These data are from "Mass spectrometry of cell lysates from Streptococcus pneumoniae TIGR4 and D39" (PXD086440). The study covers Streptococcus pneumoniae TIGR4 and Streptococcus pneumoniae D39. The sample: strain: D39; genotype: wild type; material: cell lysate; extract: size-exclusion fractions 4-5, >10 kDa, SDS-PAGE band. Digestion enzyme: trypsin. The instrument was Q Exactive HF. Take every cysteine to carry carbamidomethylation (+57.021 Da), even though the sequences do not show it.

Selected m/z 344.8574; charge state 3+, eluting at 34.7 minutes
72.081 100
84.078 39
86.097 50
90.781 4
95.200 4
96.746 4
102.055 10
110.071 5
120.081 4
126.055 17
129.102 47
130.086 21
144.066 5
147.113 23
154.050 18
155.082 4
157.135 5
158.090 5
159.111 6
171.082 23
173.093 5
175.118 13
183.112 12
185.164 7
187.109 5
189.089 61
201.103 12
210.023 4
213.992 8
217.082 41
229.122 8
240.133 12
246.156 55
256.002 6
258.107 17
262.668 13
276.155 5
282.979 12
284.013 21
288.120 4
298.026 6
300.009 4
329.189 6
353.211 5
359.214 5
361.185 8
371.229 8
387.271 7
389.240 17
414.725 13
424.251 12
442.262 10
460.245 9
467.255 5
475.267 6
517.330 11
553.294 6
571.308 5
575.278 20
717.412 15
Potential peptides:
  VSEAEKLEK 99%
Chemical formula: C44H77N11O17 | Theoretical neutral mass: 1031.5499 Da | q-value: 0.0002 | From protein: Trans-2-decenoyl-[acyl-carrier-protein] isomerase (fabM, Q8DR19) | Protein positions: 183-191 | Taxon: Streptococcus pneumoniae
Ions assigned:
72.081 100 immonium V
84.078 39 ?
86.097 50 immonium L/I
90.781 4 ?
95.200 4 ?
96.746 4 ?
102.055 10 immonium E
110.071 5 ?
120.081 4 ?
126.055 17 ?
129.102 47 y1-18
130.086 21 y1-17
144.066 5 ?
147.113 23 y1
154.050 18 ?
155.082 4 ?
157.135 5 ?
158.090 5 ?
159.111 6 a2
171.082 23 ?
173.093 5 ?
175.118 13 ?
183.112 12 ?
185.164 7 ?
187.109 5 b2
189.089 61 ?
201.103 12 ?
210.023 4 ?
213.992 8 ?
217.082 41 ?
229.122 8 ?
240.133 12 ?
246.156 55 ?
256.002 6 ?
258.107 17 ?
262.668 13 ?
276.155 5 y2
282.979 12 ?
284.013 21 ?
288.120 4 internal-SEA
298.026 6 ?
300.009 4 ?
329.189 6 ?
353.211 5 ?
359.214 5 y6(2+)
361.185 8 ?
371.229 8 y3-18
387.271 7 ?
389.240 17 y3
414.725 13 y7-18(2+)
424.251 12 ?
442.262 10 ?
460.245 9 ?
467.255 5 y8(2+)
475.267 6 ?
517.330 11 y4
553.294 6 ?
571.308 5 ?
575.278 20 ?
717.412 15 y6